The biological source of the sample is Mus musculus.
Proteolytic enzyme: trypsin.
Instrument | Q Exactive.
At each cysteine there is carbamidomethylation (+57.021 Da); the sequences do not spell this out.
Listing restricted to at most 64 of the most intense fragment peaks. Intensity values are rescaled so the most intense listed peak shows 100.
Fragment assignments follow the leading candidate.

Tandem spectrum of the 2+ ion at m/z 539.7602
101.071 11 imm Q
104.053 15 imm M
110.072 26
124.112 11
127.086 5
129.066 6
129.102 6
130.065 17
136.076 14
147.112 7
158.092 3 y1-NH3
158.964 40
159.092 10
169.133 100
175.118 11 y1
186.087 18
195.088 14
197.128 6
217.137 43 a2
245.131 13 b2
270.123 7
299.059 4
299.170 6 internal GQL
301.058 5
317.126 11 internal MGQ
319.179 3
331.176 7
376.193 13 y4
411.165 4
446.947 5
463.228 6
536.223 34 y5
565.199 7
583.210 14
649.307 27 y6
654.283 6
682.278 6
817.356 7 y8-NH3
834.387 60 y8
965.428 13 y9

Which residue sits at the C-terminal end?
Arginine, symbol R.

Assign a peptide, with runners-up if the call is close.
LMGQLCGSGR 99%